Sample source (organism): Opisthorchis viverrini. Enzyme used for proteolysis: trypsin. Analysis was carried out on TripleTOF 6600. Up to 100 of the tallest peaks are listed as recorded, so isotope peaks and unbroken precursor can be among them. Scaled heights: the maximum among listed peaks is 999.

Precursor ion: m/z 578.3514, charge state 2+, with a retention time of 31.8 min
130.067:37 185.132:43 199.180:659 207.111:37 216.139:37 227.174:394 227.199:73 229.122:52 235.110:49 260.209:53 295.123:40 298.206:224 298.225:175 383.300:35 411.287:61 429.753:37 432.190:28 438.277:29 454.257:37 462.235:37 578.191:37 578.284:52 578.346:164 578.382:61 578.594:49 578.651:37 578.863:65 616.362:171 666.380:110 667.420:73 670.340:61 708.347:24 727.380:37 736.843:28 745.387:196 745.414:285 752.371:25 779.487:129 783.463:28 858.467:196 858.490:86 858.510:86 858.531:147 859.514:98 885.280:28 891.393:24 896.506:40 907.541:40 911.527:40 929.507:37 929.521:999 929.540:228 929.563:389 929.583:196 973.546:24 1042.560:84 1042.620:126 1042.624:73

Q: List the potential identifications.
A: LLALEQEVLK
Estimated confidence: near certain, 99%
Runners-up: none found

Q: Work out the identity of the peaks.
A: a(2) (199.180) | b(2) (227.174) | b(3) (298.206) | y(7)++ (429.753) | y(5) (616.362) | y(6) (745.414) | y(7) (858.490) | b(8) (896.506) | y(8)-H2O (911.527) | y(8) (929.521) | y(9) (1042.620)

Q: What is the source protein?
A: glutathione transferase (T265_00847, A0A075AJC5), residues 184 to 193.

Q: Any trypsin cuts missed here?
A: None were missed.

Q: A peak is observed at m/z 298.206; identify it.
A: Ion: b(3). m/z: 298.206. Corresponds to the first 3 residues (LLA), charge 1+.